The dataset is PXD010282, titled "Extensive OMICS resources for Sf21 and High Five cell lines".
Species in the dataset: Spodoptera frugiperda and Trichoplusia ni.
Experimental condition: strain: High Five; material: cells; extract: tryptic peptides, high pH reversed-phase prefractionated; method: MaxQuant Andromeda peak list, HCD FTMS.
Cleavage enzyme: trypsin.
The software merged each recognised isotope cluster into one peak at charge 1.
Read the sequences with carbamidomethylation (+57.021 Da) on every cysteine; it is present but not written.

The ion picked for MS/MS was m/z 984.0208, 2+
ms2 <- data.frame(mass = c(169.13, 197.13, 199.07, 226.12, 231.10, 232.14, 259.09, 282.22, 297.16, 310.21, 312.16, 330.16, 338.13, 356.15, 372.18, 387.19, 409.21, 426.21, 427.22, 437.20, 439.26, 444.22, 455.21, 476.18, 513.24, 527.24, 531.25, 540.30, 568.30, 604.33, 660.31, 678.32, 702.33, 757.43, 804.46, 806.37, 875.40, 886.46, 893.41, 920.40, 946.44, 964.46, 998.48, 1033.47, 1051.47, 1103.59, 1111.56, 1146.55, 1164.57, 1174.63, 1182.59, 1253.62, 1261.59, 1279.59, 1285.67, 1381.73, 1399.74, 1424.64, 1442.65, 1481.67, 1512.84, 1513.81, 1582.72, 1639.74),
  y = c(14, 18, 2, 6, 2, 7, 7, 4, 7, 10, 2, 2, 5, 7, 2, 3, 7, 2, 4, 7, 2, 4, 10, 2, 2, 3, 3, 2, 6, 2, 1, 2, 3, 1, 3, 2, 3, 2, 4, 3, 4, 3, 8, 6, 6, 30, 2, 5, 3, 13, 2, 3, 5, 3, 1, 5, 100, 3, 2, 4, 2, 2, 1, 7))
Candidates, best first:
1) EEPVIPQAPTTSLSDLAAK (highly likely)
Elemental formula: C86H143N21O31 | Precursor mass error: +0.6 ppm | Matched intensity: 66% | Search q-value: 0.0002 | Order not shown by the fragments: P6-Q7, P9-L13, S14-K19
Ions assigned: [(169.13, "internal-PV-28"), (197.13, "internal-PV"), (226.12, "internal-PQ"), (231.10, "a2"), (259.09, "b2"), (297.16, "internal-PQA"), (310.21, "internal-PVI"), (338.13, "b3-18"), (356.15, "b3"), (387.19, "internal-PTTS"), (427.22, "a4"), (437.20, "b4-18"), (439.26, "internal-EPVI"), (455.21, "b4"), (540.30, "a5"), (568.30, "b5"), (604.33, "y6"), (1103.59, "y11"), (1174.63, "y12"), (1285.67, "y13-17"), (1381.73, "y14-18"), (1399.74, "y14"), (1512.84, "y15")]